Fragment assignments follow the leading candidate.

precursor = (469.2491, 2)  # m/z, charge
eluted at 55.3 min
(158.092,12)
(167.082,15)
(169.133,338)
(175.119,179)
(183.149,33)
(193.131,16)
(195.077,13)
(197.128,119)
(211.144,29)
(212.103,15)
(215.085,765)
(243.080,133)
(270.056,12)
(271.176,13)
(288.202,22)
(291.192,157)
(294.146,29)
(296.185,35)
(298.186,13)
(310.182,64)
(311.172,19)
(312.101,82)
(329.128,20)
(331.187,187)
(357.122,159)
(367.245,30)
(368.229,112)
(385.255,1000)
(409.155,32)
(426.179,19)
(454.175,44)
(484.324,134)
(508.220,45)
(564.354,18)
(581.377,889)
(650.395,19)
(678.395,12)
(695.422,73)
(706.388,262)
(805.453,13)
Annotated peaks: 175.12 y1+ +R; 288.20 y2+ +I; 385.26 y3+ +P; 484.32 y4+ +V; 581.38 y5+ +P; 291.19 y5++; 695.42 y6+ +N; 243.08 b2+ +C[+39.9949]V; 357.12 b3+ +N; 454.18 b4+ +P; 158.09 y1-NH3+; 271.18 y2-NH3+; 367.25 y3-H2O+; 368.23 y3-NH3+; 564.35 y5-NH3+; 678.40 y6-NH3+; 215.09 a2+; 329.13 a3+; 426.18 a4+; 169.13 internal PV-CO; 183.15 internal PI-CO; 197.13 internal PV; 211.14 internal PI; 212.10 internal NP; 311.17 internal VNP
Proposed sequence: C[+39.9949]VNPVPIR, 0.75
Measured neutral mass: 936.484 Da

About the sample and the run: The sample was sourced from Mus musculus. The study asks how loss of the intracellular protein disulphide isomerase ERp5 (Pdia6) affects platelet ER stress and secretion, using mice with a platelet-specific ERp5 knockout (Pf4Cre+/ERp5fl/fl) and wild-type controls. Platelet lysates and thrombin-activated releasates were profiled by label-free proteomics. Washed mouse platelets stimulated with thrombin (0.5 U/ml, 5 min); releasate and pellet lysed in SDC, reduced, alkylated, trypsin-digested, StageTip cleanup; nanoLC C18 50 cm, 70 min gradient, Orbitrap DDA top-20 HCD. Conditions of this sample: genotype: wild type; material: platelet releasate; treatment: thrombin 0.5 U/ml; time: 5 min; sex: male. Protein digestion was performed with trypsin. Instrument and fragmentation method: Q Exactive HF, HCD.